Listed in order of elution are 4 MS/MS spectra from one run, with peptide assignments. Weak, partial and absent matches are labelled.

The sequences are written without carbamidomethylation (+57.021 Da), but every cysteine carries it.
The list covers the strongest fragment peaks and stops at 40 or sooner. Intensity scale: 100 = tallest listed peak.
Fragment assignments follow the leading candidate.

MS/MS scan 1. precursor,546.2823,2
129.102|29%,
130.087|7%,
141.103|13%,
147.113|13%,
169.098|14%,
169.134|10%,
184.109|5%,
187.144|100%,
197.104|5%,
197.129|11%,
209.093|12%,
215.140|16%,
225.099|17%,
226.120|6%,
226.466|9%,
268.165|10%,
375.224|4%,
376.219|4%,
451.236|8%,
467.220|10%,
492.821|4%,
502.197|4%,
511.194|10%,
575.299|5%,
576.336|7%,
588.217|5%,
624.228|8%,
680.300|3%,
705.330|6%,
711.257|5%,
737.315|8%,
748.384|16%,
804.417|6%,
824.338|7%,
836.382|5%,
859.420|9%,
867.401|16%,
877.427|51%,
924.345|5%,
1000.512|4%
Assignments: 147.113 = y1+, 376.219 = y3+, 576.336 = y5+, 748.384 = y7+, 877.427 = y8+, 215.140 = b2+, 129.102 = y1-H2O+, 130.087 = y1-NH3+, 859.420 = y8-H2O+, 197.129 = b2-H2O+, 187.144 = a2+
Potential peptides: {"TIEGDSLQTK": "fairly high, 90%"}
Formula: C45H78N12O19
Matched intensity: 54%

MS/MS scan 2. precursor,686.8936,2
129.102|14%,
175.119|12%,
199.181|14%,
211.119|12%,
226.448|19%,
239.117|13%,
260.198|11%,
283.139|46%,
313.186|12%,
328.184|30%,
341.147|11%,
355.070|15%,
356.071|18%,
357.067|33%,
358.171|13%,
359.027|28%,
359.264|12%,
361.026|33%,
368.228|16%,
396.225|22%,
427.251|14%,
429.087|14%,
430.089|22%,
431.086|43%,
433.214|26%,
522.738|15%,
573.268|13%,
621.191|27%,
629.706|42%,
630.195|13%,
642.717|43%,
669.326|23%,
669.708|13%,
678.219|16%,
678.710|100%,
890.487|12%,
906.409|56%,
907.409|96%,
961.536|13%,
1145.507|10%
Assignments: 175.119 = y1+, 890.487 = y8+, 961.536 = y9+, 313.186 = b3+
Potential peptides: {"ALQVAHTAGLVHR": "low, 60%"}

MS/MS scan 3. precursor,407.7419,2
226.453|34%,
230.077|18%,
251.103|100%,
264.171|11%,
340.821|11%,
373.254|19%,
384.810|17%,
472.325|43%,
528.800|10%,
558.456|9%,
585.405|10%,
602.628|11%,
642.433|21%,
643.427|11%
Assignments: 472.325 = y4+, 585.405 = y5+, 230.077 = b2+
Potential peptides: {"NDLALLR": "very low, 35%", "NDIALLR": "very low, 35%"}

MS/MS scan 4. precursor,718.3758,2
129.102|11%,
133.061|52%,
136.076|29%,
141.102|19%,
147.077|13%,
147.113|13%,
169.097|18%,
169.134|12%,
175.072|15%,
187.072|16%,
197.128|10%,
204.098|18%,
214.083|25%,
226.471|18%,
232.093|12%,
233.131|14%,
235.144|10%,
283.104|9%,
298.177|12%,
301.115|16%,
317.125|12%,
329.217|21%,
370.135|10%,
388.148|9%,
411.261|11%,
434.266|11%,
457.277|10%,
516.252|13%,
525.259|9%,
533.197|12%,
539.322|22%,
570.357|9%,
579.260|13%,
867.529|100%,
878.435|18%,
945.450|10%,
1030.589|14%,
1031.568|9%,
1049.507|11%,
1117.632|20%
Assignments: -
Potential peptides: unidentified

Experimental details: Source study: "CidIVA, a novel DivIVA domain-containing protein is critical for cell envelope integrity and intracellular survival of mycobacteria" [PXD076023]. Conditions of this sample: organism: Mycobacterium smegmatis; material: cell lysate immunoprecipitate; treatment: anti-FLAG pull-down; time: 12 h growth. Proteins were subjected to digestion with trypsin. How were the spectra acquired? On orbitrap, using HCD.